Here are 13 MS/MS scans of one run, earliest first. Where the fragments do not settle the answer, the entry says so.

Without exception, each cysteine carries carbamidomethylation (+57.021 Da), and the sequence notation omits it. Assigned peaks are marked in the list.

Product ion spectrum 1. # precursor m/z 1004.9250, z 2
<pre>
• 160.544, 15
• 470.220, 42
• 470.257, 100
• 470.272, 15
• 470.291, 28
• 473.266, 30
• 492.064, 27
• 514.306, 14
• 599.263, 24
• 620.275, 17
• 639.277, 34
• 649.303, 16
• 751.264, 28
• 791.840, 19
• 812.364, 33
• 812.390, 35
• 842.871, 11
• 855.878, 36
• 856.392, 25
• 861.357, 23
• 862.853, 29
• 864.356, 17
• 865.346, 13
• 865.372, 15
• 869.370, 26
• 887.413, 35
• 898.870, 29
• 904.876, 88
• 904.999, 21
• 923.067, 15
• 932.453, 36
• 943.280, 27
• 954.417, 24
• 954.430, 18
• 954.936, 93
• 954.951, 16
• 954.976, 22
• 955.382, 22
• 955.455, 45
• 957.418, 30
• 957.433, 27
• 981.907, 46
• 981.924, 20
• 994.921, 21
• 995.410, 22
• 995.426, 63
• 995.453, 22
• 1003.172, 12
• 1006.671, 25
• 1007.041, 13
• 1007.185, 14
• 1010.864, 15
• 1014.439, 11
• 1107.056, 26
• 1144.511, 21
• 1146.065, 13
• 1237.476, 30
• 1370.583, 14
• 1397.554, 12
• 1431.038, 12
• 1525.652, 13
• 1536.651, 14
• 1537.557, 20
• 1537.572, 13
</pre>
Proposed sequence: no reliable match
Neutral mass: 2007.835 Da

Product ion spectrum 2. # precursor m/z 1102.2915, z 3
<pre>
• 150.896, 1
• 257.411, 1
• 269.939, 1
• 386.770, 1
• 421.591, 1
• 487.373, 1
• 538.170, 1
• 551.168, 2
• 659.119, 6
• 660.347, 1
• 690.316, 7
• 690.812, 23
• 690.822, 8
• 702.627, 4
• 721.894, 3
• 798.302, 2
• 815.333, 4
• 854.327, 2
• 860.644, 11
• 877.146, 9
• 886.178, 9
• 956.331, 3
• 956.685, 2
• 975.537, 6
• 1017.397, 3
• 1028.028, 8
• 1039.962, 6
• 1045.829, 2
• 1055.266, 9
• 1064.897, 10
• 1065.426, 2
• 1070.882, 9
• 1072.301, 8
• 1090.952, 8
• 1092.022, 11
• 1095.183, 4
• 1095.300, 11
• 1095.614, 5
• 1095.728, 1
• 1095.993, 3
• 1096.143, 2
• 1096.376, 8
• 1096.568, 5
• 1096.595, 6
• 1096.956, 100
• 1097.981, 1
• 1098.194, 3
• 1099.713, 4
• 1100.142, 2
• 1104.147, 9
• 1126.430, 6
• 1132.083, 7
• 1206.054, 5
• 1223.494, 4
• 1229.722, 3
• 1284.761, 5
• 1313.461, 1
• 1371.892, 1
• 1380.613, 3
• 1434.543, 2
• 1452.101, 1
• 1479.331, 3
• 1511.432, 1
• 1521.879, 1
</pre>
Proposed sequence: no confident match
Neutral mass: 3303.853 Da

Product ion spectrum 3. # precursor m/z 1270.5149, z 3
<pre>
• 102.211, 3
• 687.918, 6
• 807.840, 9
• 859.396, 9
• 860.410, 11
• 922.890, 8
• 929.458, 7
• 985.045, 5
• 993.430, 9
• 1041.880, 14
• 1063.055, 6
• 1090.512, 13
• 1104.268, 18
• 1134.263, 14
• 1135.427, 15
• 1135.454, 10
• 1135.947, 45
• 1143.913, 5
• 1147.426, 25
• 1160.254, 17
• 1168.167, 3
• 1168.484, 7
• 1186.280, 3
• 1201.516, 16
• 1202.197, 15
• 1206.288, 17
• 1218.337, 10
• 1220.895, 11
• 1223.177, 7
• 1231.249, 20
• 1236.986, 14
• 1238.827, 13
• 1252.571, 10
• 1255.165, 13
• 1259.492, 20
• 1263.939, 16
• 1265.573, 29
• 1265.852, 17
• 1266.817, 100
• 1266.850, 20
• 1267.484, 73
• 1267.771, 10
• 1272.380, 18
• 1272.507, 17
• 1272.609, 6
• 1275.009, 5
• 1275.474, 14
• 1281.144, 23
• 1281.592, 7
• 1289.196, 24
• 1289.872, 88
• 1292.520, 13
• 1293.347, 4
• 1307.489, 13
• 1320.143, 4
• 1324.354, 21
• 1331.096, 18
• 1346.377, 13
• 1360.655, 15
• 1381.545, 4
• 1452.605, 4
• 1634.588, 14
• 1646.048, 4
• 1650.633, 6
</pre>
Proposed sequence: not identified
Neutral mass: 3808.523 Da

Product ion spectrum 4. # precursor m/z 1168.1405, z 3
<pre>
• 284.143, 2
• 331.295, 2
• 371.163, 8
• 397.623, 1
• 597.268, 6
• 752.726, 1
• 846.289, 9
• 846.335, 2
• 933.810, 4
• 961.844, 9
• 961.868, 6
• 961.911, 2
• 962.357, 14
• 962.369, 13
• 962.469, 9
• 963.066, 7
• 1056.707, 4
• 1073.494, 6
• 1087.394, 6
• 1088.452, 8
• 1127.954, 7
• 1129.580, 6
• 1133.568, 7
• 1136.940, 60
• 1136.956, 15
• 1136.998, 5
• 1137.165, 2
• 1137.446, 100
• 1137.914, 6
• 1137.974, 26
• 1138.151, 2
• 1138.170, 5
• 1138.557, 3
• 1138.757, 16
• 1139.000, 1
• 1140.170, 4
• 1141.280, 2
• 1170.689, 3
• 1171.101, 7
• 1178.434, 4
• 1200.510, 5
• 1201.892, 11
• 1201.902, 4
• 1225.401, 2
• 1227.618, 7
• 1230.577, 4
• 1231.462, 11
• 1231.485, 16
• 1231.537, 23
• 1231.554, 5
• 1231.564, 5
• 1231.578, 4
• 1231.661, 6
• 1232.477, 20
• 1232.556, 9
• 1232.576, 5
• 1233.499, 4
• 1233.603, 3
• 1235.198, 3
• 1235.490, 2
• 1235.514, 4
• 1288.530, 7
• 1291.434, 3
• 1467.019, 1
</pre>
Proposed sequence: no confident match
Neutral mass: 3501.400 Da

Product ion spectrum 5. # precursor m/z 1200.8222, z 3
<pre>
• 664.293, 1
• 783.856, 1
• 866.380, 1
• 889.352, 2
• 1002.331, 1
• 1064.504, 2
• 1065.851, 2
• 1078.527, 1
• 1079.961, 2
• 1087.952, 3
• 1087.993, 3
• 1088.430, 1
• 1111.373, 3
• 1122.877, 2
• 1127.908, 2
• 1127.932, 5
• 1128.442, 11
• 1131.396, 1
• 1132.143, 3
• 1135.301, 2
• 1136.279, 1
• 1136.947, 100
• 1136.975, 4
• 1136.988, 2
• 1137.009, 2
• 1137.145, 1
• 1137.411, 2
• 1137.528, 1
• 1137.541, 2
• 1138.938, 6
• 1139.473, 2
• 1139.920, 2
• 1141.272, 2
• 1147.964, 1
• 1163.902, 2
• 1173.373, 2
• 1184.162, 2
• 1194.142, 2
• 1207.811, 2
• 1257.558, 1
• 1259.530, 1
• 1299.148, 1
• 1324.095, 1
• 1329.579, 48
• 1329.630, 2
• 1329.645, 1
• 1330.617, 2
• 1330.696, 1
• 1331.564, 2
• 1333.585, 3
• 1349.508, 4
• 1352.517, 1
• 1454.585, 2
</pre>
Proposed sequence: no reliable match
Neutral mass: 3599.445 Da

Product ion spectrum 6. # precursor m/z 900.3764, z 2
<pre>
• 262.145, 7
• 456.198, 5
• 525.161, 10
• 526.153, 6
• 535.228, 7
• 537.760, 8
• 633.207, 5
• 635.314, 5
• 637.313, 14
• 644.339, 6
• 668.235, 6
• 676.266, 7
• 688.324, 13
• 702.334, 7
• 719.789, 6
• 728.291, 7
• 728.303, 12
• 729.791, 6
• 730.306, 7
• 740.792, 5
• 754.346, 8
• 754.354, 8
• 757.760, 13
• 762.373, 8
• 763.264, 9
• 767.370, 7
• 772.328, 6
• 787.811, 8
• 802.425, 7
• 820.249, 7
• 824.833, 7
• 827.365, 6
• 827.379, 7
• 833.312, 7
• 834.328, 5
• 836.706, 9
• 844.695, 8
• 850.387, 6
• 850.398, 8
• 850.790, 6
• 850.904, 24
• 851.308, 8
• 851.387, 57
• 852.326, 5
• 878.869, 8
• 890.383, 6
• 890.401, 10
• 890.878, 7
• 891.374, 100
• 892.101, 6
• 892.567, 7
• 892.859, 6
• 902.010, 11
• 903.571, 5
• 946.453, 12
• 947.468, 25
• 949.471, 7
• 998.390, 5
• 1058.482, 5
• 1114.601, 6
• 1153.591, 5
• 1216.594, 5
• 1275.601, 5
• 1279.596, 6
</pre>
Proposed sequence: no confident match
Neutral mass: 1798.738 Da

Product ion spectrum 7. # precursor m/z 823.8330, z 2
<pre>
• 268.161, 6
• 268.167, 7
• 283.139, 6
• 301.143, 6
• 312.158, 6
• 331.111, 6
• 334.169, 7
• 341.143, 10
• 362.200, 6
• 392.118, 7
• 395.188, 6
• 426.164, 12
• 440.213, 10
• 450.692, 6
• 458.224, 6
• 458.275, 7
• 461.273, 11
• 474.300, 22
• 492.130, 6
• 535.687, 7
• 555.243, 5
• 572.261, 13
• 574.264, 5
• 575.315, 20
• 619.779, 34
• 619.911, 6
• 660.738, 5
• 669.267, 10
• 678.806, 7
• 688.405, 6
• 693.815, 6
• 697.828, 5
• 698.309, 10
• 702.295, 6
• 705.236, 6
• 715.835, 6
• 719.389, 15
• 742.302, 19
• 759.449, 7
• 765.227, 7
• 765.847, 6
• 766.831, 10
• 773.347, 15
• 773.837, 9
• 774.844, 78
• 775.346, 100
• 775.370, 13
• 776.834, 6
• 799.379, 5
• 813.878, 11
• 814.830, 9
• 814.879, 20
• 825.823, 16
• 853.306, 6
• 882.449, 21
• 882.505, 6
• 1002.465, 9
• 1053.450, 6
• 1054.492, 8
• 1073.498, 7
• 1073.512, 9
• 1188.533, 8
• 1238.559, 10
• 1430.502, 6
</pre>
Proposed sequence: no reliable match
Neutral mass: 1645.651 Da

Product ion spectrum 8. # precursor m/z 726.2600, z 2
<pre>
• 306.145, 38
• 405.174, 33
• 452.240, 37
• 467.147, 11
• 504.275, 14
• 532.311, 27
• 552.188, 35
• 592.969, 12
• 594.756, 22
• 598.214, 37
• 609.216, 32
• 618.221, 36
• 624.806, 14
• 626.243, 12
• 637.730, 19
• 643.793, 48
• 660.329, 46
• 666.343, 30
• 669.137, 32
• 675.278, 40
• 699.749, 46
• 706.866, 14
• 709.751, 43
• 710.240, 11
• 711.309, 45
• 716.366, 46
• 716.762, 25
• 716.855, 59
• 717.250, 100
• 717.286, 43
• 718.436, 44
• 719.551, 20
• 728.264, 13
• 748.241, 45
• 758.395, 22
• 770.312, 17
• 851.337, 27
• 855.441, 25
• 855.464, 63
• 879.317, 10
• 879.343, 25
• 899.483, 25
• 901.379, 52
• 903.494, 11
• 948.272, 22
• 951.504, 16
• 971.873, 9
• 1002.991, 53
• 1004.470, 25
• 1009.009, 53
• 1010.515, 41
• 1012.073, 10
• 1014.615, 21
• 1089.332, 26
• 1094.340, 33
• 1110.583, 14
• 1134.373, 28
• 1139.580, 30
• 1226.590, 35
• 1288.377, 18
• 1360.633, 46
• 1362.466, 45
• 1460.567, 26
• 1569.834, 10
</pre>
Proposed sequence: none found
Neutral mass: 1450.505 Da

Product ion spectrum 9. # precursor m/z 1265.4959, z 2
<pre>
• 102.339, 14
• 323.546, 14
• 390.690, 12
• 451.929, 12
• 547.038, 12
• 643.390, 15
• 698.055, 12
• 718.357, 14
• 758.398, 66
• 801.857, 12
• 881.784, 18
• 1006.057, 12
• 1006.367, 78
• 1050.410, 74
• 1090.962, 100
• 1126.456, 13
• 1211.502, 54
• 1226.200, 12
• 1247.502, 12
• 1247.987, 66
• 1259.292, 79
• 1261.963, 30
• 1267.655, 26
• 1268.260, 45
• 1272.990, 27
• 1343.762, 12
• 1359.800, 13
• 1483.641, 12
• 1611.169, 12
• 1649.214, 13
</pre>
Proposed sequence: no peptide assigned
Neutral mass: 2528.977 Da

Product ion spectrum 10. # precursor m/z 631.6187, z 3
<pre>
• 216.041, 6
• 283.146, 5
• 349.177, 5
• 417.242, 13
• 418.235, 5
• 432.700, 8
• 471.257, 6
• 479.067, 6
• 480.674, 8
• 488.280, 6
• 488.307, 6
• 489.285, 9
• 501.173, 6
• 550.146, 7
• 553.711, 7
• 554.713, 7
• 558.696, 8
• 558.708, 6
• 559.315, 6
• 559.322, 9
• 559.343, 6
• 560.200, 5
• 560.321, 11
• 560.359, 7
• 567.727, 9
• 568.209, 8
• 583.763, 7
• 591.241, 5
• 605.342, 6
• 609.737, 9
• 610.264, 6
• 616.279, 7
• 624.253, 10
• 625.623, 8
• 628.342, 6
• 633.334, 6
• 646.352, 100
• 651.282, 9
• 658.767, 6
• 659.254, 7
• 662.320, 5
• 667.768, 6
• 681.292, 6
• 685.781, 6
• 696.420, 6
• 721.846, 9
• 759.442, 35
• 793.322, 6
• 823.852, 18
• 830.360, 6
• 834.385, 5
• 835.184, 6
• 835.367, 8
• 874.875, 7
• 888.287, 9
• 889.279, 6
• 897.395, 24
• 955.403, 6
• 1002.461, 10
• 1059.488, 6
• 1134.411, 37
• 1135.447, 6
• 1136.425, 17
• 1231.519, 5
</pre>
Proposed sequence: unknown
Neutral mass: 1891.834 Da

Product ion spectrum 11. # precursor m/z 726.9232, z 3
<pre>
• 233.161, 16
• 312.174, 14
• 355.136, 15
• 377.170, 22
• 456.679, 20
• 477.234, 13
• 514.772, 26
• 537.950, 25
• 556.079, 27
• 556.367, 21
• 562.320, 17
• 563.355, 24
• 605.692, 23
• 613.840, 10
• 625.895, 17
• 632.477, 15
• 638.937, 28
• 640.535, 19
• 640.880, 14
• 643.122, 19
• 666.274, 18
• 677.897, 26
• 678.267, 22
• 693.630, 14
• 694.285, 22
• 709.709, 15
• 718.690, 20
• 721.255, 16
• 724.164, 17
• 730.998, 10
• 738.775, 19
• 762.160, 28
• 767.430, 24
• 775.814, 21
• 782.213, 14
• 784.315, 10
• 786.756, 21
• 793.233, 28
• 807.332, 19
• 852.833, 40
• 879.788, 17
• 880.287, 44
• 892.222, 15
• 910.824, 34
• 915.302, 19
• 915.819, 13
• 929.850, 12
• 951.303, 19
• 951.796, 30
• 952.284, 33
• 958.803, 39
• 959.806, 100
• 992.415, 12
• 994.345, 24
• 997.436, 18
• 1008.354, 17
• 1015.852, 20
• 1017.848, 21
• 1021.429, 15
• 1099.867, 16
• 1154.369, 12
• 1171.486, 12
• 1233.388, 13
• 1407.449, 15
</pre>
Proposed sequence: no confident match
Neutral mass: 2177.748 Da

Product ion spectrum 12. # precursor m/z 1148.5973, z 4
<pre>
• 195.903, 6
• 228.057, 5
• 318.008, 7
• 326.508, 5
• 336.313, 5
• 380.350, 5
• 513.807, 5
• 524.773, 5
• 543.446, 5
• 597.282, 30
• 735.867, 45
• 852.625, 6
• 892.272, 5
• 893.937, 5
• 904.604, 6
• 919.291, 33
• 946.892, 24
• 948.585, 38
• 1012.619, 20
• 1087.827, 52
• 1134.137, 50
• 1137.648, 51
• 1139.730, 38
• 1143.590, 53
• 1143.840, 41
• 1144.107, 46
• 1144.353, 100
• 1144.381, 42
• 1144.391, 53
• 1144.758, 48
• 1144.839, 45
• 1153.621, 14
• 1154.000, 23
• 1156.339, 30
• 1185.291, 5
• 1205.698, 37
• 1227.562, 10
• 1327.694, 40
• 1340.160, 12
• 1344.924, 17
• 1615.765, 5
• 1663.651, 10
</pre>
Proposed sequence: unassigned
Neutral mass: 4590.360 Da

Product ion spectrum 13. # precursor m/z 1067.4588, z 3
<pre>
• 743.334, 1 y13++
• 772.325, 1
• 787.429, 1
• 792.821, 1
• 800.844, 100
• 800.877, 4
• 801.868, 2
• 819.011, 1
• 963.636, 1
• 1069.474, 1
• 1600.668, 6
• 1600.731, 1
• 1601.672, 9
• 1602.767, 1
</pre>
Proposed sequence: MAEAAAAAGGTGLGAGAS[Phospho]YGSAADRDRDPDPDR, probability 0.35
Neutral mass: 3199.355 Da

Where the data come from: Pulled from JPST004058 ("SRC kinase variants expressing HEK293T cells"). The origin of the sample is Homo sapiens. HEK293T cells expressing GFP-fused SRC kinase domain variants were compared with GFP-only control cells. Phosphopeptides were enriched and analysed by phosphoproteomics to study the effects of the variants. Sample details: strain: HEK293T; material: cell lysate; extract: TiO2 phosphopeptide enrichment. The proteins underwent trypsin digestion.